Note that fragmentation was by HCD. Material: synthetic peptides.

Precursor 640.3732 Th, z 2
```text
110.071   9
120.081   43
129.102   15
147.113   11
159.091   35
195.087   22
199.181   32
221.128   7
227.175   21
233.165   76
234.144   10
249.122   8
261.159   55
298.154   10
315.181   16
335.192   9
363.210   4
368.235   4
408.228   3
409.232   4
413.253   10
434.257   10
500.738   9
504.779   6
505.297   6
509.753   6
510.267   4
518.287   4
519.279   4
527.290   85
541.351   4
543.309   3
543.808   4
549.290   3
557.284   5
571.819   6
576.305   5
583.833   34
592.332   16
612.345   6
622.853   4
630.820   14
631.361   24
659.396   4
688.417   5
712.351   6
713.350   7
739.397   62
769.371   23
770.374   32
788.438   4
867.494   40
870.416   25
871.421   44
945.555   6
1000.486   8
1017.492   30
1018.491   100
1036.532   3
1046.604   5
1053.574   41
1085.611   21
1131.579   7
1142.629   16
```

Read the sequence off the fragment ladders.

Precursor record: m/z 640.3732 | charge 2+ | neutral mass 1278.732 Da.

y ions read from the C-terminal end; the starting point is water plus a proton (19.018):
y1 147.113: +128.095 = K
y2 234.144: +87.031 = S
y3 335.192: +101.048 = T
y5 505.297: +170.105 = possibly A + V, or G + L/I (order not shown)
y6 592.332: +87.035 = S
y7 739.397: +147.065 = F
y8 867.494: +128.097 = K
y9 1053.574: +186.080 = W
Subtracting the last y ion from MH+: 226.17 = a gap consistent with L/I + L/I

b ions read from the N-terminal end; the starting point is a proton (1.007):
b2 227.175: +226.168 = a gap consistent with L/I + L/I
b3 413.253: +186.078 = W
b4 541.351: +128.098 = K
b5 688.417: +147.066 = F
b 945.555: +257.138 = possibly E + K, or R + T (order not shown)
b 1046.604: +101.049 = T
The gap from the last b ion to the whole peptide (MH+, less water) is 215.12, which corresponds to possibly K + S (order not shown)

Reading, N- to C-terminus: (226.168 Da)WKFS(170.105 Da)TSK (unresolved stretches are given as masses).

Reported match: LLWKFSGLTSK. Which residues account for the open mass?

- LL: calculated 226.168, observed 226.168
- GL: calculated 170.106, observed 170.105
Calculated mass 1278.734 Da; observed 1278.732 Da.

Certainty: almost certain
Annotation: immonium F = 120.081 | y1-H2O = 129.102 | y1 = 147.113 | immonium W = 159.091 | a2 = 199.181 | b2 = 227.175 | y2 = 234.144 | internal WK = 315.181 | y3 = 335.192 | b7-NH3^2 = 408.228 | b3 = 413.253 | y5 = 505.297 | y9-H2O^2 = 518.287 | y9^2 = 527.290 | b4 = 541.351 | y10^2 = 583.833 | y6 = 592.332 | prec-H2O^2 = 631.361 | b5 = 688.417 | y7 = 739.397 | y8 = 867.494 | b8 = 945.555 | b9 = 1046.604 | y9 = 1053.574